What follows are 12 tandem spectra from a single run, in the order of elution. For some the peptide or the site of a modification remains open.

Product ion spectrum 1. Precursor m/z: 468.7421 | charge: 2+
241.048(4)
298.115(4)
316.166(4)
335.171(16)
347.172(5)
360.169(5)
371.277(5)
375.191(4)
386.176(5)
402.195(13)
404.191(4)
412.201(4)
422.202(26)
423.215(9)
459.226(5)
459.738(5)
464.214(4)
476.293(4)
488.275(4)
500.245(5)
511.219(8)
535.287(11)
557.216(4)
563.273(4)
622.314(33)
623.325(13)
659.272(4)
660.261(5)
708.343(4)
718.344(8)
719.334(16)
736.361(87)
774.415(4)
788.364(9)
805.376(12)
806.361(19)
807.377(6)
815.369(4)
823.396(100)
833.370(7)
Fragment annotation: y3 335.171; y4 422.202; y5 535.287; y6 622.314; y7 736.361; y8 823.396; y8++ 412.201; b4 402.195; y4-H2O 404.191; y7-H2O 718.344; y7-NH3 719.334; y7-NH3++ 360.169; y8-H2O 805.376; y8-NH3 806.361; p-H2O++ 459.738
Best match: LSNSLSGMK
Probability correct: 0.99
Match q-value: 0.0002

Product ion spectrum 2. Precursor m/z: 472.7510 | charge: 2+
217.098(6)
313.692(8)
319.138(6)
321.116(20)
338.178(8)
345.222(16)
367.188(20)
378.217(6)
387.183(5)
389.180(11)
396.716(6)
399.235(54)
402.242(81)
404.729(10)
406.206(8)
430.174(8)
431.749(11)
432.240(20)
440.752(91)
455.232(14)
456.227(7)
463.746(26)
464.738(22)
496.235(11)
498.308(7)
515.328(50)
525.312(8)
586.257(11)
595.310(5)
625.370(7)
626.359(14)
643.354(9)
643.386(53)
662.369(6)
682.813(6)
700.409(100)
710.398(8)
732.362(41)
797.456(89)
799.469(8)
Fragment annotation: y3 345.222; y4 402.242; y5 515.328; y6 643.386; y7 700.409; y8 797.456; y8++ 399.235; b4 430.174; y5-NH3 498.308; y6-NH3 626.359; a2 217.098; p-CH4SO++ 440.752; p-H2O++ 463.746
Best match: M(ox)PGQIGGLR
Probability correct: 0.99
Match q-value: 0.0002

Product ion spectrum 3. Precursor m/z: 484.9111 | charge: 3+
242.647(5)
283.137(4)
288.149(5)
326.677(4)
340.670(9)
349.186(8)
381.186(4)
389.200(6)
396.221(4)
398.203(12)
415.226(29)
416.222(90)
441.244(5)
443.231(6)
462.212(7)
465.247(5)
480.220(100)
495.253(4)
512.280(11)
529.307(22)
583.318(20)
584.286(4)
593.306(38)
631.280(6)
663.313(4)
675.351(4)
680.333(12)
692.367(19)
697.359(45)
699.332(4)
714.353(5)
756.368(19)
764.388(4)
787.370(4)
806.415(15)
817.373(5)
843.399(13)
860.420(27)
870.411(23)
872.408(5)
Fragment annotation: y5++ 326.677; b3 283.137; b6 631.280
Best match: ANPANYLGTM(ox)RTK
Probability correct: 0.90
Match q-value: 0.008

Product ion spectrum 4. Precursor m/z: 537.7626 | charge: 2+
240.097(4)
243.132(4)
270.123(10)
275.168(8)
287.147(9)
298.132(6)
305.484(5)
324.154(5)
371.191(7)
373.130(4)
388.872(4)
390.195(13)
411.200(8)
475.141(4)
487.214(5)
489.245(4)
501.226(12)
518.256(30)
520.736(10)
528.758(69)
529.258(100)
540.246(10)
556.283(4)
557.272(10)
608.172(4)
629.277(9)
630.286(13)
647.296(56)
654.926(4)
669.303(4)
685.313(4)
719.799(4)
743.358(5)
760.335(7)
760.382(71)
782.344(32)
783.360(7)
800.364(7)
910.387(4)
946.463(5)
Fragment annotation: y2 275.168; y3 390.195; y4 518.256; y5 647.296; y5++ 324.154; y6 760.382; y7 946.463; b4 557.272; b6 800.364; y4-NH3 501.226; y5-H2O 629.277; y6-NH3 743.358; b3-NH3 411.200; b4-NH3 540.246; b6-H2O 782.344; a2 287.147; p-H2O++ 528.758; p-NH3++ 529.258; internal-LE 243.132; internal-LEQ 371.191
Best match: QWLEQDQK
Probability correct: 0.99
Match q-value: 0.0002

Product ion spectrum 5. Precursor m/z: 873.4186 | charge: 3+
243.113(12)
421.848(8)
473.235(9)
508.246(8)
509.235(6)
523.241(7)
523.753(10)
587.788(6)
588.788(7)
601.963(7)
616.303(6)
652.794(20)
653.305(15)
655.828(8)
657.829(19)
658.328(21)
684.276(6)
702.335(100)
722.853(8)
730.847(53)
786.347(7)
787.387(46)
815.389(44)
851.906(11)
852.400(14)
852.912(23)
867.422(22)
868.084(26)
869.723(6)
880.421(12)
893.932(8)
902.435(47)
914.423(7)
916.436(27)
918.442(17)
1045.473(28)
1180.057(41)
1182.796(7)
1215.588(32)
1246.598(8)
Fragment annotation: y3 473.235; y7 815.389; y8 916.436; y9 1045.473; y9++ 523.241; y11 1215.588; y12++ 657.829; y17++ 880.421; y23++ 1180.057; b13++ 652.794; b14++ 702.335; b15++ 730.847; b16++ 787.387; b17++ 851.906; b18++ 902.435; b2-NH3 243.113; b18-NH3++ 893.932; p-H2O+++ 867.422; y12++ isotope 658.328; b17++ isotope 852.400
Best match: MKPTSGKEADGAMVGIETPTGSYYK
Probability correct: 0.90
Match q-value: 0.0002

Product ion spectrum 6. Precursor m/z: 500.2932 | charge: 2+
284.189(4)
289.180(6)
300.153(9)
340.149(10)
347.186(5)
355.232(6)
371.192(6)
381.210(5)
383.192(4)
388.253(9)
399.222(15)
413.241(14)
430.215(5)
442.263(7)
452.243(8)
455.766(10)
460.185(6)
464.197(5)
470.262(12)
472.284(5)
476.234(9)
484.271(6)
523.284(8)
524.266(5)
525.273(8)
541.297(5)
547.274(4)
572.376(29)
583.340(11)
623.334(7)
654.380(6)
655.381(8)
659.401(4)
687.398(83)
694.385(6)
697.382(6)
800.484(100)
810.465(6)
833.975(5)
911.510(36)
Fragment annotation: y4 388.253; y6 572.376; y7 687.398; y8 800.484; y9-NH3 911.510; y9-H2O++ 455.766; b7-NH3 694.385; internal-IDA 300.153; internal-ALVA 355.232; internal-DALV 399.222; internal-IDAL 413.241
Best match: AQIDALVAAK
Probability correct: 0.90
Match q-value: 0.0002

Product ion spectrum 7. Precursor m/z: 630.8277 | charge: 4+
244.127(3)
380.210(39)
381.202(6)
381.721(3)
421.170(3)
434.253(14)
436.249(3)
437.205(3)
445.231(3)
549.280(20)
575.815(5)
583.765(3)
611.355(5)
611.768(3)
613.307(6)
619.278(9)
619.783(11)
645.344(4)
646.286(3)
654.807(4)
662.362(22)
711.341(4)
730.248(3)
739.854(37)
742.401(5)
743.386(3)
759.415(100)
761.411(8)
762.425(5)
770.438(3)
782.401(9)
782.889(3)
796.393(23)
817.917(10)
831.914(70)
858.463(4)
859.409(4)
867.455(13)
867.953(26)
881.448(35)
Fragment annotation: y3 434.253; y4 549.280; y5 662.362; y6 759.415; y6++ 380.210; b10++ 619.278; b11++ 654.807; b12++ 711.341; b13++ 739.854; b14++ 796.393; b15++ 831.914; b16++ 881.448; y5-NH3 645.344; b11-NH3++ 646.286; internal-PLDMR 613.307; b10++ isotope 619.783
Best match: AYYDAERRPDAIGLAVPLDMRK
Probability correct: 0.90
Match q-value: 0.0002

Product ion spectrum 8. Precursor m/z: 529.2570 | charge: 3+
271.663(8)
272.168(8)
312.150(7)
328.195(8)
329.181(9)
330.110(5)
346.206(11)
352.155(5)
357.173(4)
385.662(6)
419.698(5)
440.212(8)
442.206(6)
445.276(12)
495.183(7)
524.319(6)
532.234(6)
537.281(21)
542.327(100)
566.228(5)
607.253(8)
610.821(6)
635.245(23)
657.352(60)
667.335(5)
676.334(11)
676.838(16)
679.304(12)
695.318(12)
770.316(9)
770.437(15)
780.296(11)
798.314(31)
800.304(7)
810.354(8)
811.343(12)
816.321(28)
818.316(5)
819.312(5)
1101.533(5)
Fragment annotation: y3 346.206; y4 445.276; y5 542.327; y6 657.352; y6++ 329.181; y7 770.437; b4 495.183; b7 816.321; y3-H2O 328.195; y10-H2O++ 537.281; y11-H2O++ 610.821; y12-H2O++ 676.334; y12-NH3++ 676.838; b3-H2O 330.110; b6-H2O 635.245; b7-H2O 798.314; internal-DPVQ 440.212
Best match: DTMFTGYLDPVQAK
Probability correct: 0.90
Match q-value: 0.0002

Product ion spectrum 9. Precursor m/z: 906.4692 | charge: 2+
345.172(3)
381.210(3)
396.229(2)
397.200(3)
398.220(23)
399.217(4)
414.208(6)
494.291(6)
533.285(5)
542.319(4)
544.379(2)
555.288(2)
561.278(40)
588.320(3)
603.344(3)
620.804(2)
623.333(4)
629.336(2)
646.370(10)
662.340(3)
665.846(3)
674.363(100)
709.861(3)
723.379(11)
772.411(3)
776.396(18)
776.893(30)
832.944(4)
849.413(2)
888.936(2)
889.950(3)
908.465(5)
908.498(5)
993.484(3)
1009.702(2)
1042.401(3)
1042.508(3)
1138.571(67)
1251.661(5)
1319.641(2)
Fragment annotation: y4 494.291; y5 623.333; y10 1138.571; y11 1251.661; y13++ 776.396; y14++ 832.944; b3 398.220; b4 561.278; b5 674.363; y6-H2O 662.340; a4 533.285; a5 646.370; internal-LHY 414.208; y13++ isotope 776.893
Best match: FLHYIPPYTGEVTFK
Probability correct: 0.99
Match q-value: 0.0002

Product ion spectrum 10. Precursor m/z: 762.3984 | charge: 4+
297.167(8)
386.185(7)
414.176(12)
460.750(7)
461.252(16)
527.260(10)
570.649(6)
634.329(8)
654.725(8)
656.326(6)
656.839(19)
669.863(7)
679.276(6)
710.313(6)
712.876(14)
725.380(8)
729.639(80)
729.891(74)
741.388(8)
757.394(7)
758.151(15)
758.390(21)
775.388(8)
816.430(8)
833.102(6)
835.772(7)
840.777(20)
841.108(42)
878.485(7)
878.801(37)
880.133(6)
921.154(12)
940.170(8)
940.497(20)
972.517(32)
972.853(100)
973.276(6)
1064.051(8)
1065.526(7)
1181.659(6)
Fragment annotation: y9++ 460.750; y12++ 656.326; y13++ 712.876; y23+++ 840.777; y24+++ 878.485; y25+++ 921.154; y26+++ 940.170; y27+++ 972.517; y27++++ 729.639; b4 414.176; b5 527.260; b12++ 634.329; b19++ 1064.051; a4 386.185; p-NH3++++ 758.151; y27++++ isotope 729.891; y23+++ isotope 841.108; y26+++ isotope 940.497; y27+++ isotope 972.853
Best match: MPGQIGGLRVEEVQQIYIDGRPTGGTFK
Probability correct: 0.90
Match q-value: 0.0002

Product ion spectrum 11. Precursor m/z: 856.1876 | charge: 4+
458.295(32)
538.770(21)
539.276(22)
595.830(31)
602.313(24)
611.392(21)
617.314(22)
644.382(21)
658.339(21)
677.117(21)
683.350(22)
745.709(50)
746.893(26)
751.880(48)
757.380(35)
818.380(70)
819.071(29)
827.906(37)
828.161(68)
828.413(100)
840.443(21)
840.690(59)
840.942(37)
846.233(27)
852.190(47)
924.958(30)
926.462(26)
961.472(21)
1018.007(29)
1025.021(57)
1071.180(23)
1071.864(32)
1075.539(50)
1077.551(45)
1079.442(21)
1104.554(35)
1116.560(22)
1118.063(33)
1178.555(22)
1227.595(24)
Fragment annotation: y4 458.295; y10 1075.539; y13++ 751.880; y21++ 1178.555; y22+++ 818.380; y30+++ 1071.180; y31++++ 827.906; b8 757.380; b12++ 602.313; b18++ 924.958; y31++++ isotope 828.161; y31++++ 2nd isotope 828.413
Best match: IPM(ox)GATGIVIPHWTGDVSAQWIGEGDMKPITK
Probability correct: 0.60

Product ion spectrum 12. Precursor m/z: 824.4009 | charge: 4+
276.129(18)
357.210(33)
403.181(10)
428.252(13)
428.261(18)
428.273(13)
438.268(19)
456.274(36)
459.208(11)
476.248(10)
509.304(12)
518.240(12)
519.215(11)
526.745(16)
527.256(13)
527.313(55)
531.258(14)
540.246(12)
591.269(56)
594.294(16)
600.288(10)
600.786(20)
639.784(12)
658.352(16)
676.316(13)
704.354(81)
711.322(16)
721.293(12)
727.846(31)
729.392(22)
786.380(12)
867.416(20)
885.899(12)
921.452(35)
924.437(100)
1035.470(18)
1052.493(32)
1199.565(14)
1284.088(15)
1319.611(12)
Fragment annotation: y4 476.248; y5 591.269; y6 704.354; y7 867.416; y8 924.437; y9 1052.493; y9++ 526.745; y10 1199.565; y10++ 600.288; y13++ 727.846; b5 456.274; b6 527.313; b7 658.352; b8 729.392; y9-NH3 1035.470; y9-NH3++ 518.240; b5-H2O 438.268; b6-H2O 509.304; internal-ATAI 357.210
Best match: VATAIAMAFDNAALHGTNAPSAFQGYLDQSNK
Probability correct: 0.90
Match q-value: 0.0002

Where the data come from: This one is from Mycobacterium phage Bxb1. Protease used: trypsin. Data acquired on timsTOF Pro 2.